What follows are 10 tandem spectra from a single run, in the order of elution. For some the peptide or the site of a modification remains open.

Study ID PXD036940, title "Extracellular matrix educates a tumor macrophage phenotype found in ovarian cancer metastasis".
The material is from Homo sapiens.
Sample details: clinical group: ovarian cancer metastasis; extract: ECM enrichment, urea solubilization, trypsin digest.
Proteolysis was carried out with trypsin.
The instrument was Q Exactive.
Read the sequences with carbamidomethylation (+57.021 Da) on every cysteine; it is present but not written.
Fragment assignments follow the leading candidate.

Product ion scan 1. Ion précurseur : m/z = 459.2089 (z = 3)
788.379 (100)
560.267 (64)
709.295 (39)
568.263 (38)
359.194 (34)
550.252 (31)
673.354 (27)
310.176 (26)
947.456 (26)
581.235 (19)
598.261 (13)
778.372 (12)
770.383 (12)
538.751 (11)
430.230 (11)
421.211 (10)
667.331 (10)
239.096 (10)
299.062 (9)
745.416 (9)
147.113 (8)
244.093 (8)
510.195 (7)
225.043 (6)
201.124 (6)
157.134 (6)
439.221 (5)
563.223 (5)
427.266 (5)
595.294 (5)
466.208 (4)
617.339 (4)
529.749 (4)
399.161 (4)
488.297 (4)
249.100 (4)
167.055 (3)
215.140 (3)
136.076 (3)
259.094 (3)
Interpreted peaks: [(136.076, "immonium Y"), (147.113, "y1"), (310.176, "y2"), (421.211, "y3-H2O"), (439.221, "y3"), (466.208, "b4"), (510.195, "int(QHED)"), (550.252, "y4-H2O"), (563.223, "b5-H2O"), (568.263, "y4"), (581.235, "b5"), (667.331, "y5"), (709.295, "b6"), (778.372, "y6-NH3")]
Proposed peptide: AQHEDQVEQ[+0.9840]YK (0.99)

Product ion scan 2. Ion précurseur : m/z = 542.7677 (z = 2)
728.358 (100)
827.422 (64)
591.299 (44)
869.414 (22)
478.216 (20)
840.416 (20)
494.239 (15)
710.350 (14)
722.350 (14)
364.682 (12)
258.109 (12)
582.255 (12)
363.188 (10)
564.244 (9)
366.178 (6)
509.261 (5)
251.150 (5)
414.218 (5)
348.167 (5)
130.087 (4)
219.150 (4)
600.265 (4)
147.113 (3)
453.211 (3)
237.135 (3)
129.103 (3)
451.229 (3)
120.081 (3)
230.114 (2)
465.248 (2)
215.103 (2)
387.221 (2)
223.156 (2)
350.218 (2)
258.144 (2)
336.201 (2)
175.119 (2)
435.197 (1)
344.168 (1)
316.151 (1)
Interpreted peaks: [(129.103, "y1-H2O"), (130.087, "y1-NH3"), (147.113, "y1"), (223.156, "int(HL-CO)"), (230.114, "a2"), (237.135, "int(VH)"), (251.150, "int(HL)"), (258.109, "b2"), (258.144, "y2-H2O"), (316.151, "int(LDS)"), (336.201, "int(VVH)"), (350.218, "int(VHL)"), (363.188, "y3"), (364.682, "y6++"), (366.178, "int(HLD)"), (414.218, "y7++"), (453.211, "int(HLDS)"), (465.248, "int(VHLD)"), (478.216, "y4"), (494.239, "b4"), (591.299, "y5"), (710.350, "y6-H2O"), (722.350, "b6"), (728.358, "y6"), (827.422, "y7")]
Proposed peptide: [+43.0058]-DVVHLDSEK (0.85)

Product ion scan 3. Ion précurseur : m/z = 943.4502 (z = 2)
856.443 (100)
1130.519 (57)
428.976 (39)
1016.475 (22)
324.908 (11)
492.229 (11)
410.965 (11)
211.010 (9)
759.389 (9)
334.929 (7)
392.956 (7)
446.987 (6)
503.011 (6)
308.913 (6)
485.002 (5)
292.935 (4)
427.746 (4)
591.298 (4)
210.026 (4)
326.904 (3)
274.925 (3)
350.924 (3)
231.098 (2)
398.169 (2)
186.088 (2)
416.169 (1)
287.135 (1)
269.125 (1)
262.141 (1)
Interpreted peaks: [(186.088, "b2"), (231.098, "int(TE)"), (262.141, "y2"), (269.125, "b3-H2O"), (287.135, "b3"), (398.169, "b4-H2O"), (492.229, "y4"), (591.298, "y5"), (759.389, "y7"), (856.443, "y8"), (1016.475, "y9"), (1130.519, "y10")]
Proposed peptide: GQTEIQVNCPPAVTEN[+0.9840]K (0.98)

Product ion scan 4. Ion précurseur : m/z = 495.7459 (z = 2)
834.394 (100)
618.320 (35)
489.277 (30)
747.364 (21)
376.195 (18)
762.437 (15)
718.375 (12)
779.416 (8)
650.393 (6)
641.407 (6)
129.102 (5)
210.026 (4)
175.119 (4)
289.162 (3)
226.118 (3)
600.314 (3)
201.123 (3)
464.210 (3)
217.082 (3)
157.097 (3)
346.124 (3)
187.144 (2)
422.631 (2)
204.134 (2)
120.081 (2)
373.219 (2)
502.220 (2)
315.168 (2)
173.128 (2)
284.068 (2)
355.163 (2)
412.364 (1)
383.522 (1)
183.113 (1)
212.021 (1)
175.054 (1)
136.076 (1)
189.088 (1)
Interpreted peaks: [(129.102, "a1"), (157.097, "b1"), (173.128, "int(LS-CO)"), (175.119, "y1"), (183.113, "int(LS-H2O)"), (189.088, "int(SE-CO)"), (201.123, "int(LS)"), (217.082, "int(SE)"), (226.118, "b2-H2O"), (289.162, "y3"), (315.168, "int(LSGG)"), (346.124, "int(SEE)"), (355.163, "b3-H2O"), (376.195, "y4"), (489.277, "y5"), (502.220, "b4"), (600.314, "y6-H2O"), (618.320, "y6"), (747.364, "y7"), (834.394, "y8")]
Proposed peptide: [+43.0058]-LSEELSGGR (0.90)

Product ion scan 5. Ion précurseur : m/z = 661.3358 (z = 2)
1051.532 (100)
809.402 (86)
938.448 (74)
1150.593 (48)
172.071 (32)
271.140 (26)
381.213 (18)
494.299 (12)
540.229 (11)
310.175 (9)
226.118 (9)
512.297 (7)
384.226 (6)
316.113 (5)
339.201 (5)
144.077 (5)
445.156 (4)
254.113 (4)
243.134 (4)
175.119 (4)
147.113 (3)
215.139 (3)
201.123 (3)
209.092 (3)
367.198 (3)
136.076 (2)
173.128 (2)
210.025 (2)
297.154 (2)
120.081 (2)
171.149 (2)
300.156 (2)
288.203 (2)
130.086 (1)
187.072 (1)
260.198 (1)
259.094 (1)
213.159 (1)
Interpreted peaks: [(130.086, "y1-NH3"), (136.076, "immonium Y"), (144.077, "a1"), (147.113, "y1"), (172.071, "b1"), (187.072, "int(EG)"), (213.159, "int(VL)"), (215.139, "int(LE-CO)"), (243.134, "int(LE)"), (254.113, "b2-NH3"), (259.094, "int(EE)"), (271.140, "b2"), (300.156, "int(LEG)"), (310.175, "y2"), (316.113, "int(EGE)"), (367.198, "b3-NH3"), (381.213, "y3"), (384.226, "b3"), (445.156, "int(EGEE)"), (494.299, "y4"), (809.402, "y7"), (938.448, "y8"), (1051.532, "y9"), (1150.593, "y10")]
Proposed peptide: [+43.0058]-QVLEGEEIAYK (0.75)

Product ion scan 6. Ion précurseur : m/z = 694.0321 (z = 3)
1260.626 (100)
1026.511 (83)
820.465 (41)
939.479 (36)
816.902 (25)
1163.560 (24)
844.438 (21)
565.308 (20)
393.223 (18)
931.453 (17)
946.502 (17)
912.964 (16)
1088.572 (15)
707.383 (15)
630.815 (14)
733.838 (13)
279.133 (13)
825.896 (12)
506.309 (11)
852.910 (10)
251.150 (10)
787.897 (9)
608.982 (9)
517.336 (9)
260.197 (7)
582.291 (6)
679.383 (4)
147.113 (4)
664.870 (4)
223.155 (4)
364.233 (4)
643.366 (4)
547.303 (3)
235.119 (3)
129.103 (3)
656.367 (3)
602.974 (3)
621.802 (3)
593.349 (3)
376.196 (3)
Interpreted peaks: [(129.103, "y1-H2O"), (147.113, "y1"), (223.155, "int(IH-CO)"), (235.119, "int(PH)"), (251.150, "int(IH)"), (260.197, "y2"), (364.233, "int(IHL)"), (393.223, "b3"), (506.309, "b4"), (517.336, "y5"), (582.291, "y11++"), (593.349, "b5"), (608.982, "y17+++"), (621.802, "y12-H2O++"), (630.815, "y12++"), (707.383, "b6"), (787.897, "y15++"), (816.902, "b15-H2O++"), (820.465, "b7"), (825.896, "b15++"), (844.438, "y16++"), (852.910, "b16-NH3++"), (912.964, "y17++"), (939.479, "y9"), (1026.511, "y10"), (1163.560, "y11"), (1260.626, "y12")]
Proposed peptide: [+43.0058]-VIHLSNLPHSGYSDSAVLK (0.80)

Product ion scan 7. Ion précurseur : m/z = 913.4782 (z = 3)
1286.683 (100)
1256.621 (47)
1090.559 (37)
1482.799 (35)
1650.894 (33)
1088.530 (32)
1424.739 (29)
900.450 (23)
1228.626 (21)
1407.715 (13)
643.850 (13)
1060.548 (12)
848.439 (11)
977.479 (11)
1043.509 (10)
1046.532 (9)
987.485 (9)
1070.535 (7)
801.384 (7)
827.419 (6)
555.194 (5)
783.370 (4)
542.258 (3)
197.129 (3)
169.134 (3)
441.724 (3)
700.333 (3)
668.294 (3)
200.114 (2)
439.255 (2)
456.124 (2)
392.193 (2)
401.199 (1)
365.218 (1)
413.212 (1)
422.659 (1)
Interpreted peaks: [(169.134, "int(PV-CO)"), (197.129, "int(PV)"), (200.114, "b1"), (365.218, "int(PAPV)"), (392.193, "b7-H2O++"), (401.199, "b7++"), (439.255, "int(PVIE)"), (441.724, "b8-H2O++"), (643.850, "y12++"), (700.333, "b6"), (783.370, "b7-H2O"), (801.384, "b7"), (848.439, "y8"), (900.450, "b8"), (977.479, "y9"), (987.485, "b9"), (1070.535, "b10-H2O"), (1088.530, "b10"), (1090.559, "y10"), (1228.626, "a12"), (1256.621, "b12"), (1286.683, "y12"), (1482.799, "y14"), (1650.894, "y16")]
Proposed peptide: [+43.0058]-RPSTSQTVSTPAPVPVIESTEAIEAK (0.35)

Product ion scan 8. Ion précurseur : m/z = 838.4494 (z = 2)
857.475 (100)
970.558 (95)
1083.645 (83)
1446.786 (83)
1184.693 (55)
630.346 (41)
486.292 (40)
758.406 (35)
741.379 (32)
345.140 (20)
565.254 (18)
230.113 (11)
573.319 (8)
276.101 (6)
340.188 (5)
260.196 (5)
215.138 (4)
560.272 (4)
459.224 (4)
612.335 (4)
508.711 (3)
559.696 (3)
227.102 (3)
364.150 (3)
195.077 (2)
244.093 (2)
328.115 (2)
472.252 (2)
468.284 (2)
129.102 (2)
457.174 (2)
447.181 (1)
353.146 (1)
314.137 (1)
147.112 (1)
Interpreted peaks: [(129.102, "y1-H2O"), (147.112, "y1"), (215.138, "int(TL)"), (227.102, "int(PE)"), (230.113, "b2"), (244.093, "int(QN[+0.9840])"), (260.196, "y2"), (314.137, "int(SPE)"), (328.115, "b3-NH3"), (340.188, "int(PEL)"), (345.140, "b3"), (364.150, "int(N[+0.9840]FT)"), (468.284, "y4-H2O"), (486.292, "y4"), (573.319, "y5"), (612.335, "y6-H2O"), (630.346, "y6"), (741.379, "y7-NH3"), (758.406, "y7"), (857.475, "y8"), (970.558, "y9"), (1083.645, "y10"), (1184.693, "y11"), (1446.786, "y13")]
Proposed peptide: TQN[+0.9840]FTLLVQGSPELK (0.90)

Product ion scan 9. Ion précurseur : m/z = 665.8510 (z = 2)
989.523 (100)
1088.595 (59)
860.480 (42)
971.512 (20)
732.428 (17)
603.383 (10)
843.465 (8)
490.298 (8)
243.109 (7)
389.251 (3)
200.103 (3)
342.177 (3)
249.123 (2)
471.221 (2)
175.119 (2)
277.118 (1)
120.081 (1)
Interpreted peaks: [(175.119, "y1"), (243.109, "b2"), (342.177, "b3"), (389.251, "y3"), (471.221, "b4"), (490.298, "y4"), (603.383, "y5"), (732.428, "y6"), (843.465, "y7-NH3"), (860.480, "y7"), (971.512, "y8-H2O"), (989.523, "y8"), (1088.595, "y9")]
Proposed peptide: [+43.0058]-AQVEQELTTLR (0.85)

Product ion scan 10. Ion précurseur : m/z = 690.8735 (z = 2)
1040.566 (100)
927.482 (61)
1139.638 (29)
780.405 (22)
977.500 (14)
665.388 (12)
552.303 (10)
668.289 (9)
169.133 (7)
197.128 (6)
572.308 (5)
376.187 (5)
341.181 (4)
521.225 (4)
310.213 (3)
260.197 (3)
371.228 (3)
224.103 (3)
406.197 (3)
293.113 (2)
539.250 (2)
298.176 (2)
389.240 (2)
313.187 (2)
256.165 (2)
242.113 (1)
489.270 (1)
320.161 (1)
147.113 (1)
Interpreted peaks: [(147.113, "y1"), (169.133, "int(PV-CO)"), (197.128, "int(PV)"), (224.103, "b2-H2O"), (242.113, "b2"), (260.197, "y2"), (293.113, "int(YE)"), (310.213, "int(PVL)"), (313.187, "a3"), (341.181, "b3"), (371.228, "y3-H2O"), (376.187, "int(LFD)"), (389.240, "y3"), (406.197, "int(IYE)"), (489.270, "int(LFDI)"), (521.225, "int(DIYE)"), (539.250, "int(FDIY)"), (552.303, "y4"), (572.308, "int(PVLFD)"), (665.388, "y5"), (780.405, "y6"), (927.482, "y7"), (1040.566, "y8"), (1139.638, "y9")]
Proposed peptide: [+43.0058]-TPVLFDIYEIK (0.85)